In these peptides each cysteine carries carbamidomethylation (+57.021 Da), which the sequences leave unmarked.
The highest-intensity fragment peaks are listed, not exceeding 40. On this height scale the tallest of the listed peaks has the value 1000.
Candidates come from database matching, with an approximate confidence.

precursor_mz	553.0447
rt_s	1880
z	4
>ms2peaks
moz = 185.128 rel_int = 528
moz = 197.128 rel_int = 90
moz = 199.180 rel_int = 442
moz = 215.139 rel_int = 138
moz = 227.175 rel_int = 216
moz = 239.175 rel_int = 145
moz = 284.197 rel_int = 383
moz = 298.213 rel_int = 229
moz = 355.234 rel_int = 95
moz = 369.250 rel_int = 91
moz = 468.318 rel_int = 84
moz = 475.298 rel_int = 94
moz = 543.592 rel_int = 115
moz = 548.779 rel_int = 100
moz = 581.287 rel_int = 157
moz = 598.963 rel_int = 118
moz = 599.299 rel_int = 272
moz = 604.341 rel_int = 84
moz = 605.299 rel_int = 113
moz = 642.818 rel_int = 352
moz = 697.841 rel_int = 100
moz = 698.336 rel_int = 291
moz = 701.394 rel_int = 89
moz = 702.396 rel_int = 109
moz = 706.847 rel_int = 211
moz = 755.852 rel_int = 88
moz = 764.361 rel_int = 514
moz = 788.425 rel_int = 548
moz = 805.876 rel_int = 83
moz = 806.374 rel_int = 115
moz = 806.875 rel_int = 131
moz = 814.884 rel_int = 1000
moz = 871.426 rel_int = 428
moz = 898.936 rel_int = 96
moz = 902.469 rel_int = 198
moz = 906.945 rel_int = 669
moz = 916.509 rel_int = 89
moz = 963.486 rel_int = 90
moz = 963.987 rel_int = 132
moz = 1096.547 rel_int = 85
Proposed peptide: VAIIALTDQSTGHNPSETAKR (prob. 99%)
PTMs: none; Molecular formula: C93H157N29O33; Theoretical neutral mass: 2208.1499 Da; Bond coverage: 13 of 20; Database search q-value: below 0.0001; From protein: Mmc1 C-terminal domain-containing protein (CTHT_0065250, G0SG69); Species: Chaetomium thermophilum; Neutral mass: 2208.150 Da; Order taken from the database: V1-I3, G12-H13, P15-S16, T18-R21
Ion assignments: 475.298 -> y4; 604.341 -> y5; 788.425 -> y7; 902.469 -> y8; 1096.547 -> y10; 548.779 -> y10^2+; 599.299 -> y11^2+; 642.818 -> y12^2+; 706.847 -> y13^2+; 764.361 -> y14^2+; 814.884 -> y15^2+; 543.592 -> y15^3+; 871.426 -> y16^2+; 581.287 -> y16^3+; 906.945 -> y17^2+; 963.486 -> y18^2+; 284.197 -> b3; 468.318 -> b5; 697.841 -> y13-H2O^2+; 698.336 -> y13-NH3^2+; 755.852 -> y14-NH3^2+; 805.876 -> y15-H2O^2+; 806.374 -> y15-NH3^2+; 185.128 -> AI internal; 197.128 -> LT-H2O internal; 199.180 -> II-CO internal; 215.139 -> LT internal; 227.175 -> II internal; 298.213 -> AII internal; 369.250 -> AIIA internal; 806.875 -> y15-NH3^2+ isotope; 963.987 -> y18^2+ isotope

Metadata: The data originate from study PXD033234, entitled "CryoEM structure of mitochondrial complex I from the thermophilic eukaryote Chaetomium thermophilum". This one is from Thermochaetoides thermophila. Sample details: material: purified mitochondrial complex I. Enzymatic digestion was performed using trypsin. These are HCD spectra acquired on Orbitrap Fusion Lumos.